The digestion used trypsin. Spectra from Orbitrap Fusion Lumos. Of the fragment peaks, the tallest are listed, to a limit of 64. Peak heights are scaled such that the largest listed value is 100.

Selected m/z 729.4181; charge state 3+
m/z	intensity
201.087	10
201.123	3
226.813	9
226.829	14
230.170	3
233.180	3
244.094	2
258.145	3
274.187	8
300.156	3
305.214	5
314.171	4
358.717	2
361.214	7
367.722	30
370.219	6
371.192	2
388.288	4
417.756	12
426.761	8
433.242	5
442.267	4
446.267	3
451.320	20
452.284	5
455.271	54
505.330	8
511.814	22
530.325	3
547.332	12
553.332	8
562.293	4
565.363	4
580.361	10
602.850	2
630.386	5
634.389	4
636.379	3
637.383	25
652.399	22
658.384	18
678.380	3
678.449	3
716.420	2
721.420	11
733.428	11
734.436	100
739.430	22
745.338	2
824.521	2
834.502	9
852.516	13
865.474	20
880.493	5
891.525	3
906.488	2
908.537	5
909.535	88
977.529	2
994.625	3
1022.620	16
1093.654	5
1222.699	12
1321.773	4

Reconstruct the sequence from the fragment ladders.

The precursor m/z of 729.4181 at charge 3+ translates to a neutral mass of 2185.232 Da.

Beginning at water plus a proton (19.018), read the y ions from the C-terminus:
y1 451.320: +432.302 = K(+304.21)
y2 580.361: +129.041 = E
y3 637.383: +57.022 = G
y4 734.436: +97.053 = P
y5 865.474: +131.038 = M
Last y -> MH+ (whole peptide): 1320.77 = residues left unassigned

b ions, from the N-terminus, starting at a proton (1.007):
b1 452.284: +451.277 = F with the terminal +304.21
b2 553.332: +101.048 = T
b3 652.399: +99.067 = V
b4 739.430: +87.031 = S
b5 852.516: +113.086 = L/I
b6 909.535: +57.019 = G
b7 1022.620: +113.085 = L/I
b8 1093.654: +71.034 = A
b9 1222.699: +129.045 = E
b10 1321.773: +99.074 = V

Matched to (+304.21)-FTVSLGIAEVMPGEK(+304.21), 2185.231 Da calc. Telling L from I takes more than these masses.

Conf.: secure, 99%
Peak annotations: {"201.09": "internal AE", "201.12": "internal TV", "258.15": "internal SLG", "300.16": "internal AEV", "305.21": "intact tag", "314.17": "internal IAE", "358.72": "y4-H2O++", "367.72": "y4++", "371.19": "internal GIAE", "433.24": "y5++", "451.32": "y1", "452.28": "b1", "553.33": "b2", "580.36": "y2", "634.39": "b3-H2O", "637.38": "y3", "652.40": "b3", "716.42": "y4-H2O", "721.42": "b4-H2O", "734.44": "y4", "739.43": "b4", "824.52": "a5", "834.50": "b5-H2O", "852.52": "b5", "865.47": "y5", "891.53": "b6-H2O", "909.54": "b6", "994.63": "a7", "1022.62": "b7", "1093.65": "b8", "1222.70": "b9", "1321.77": "b10"}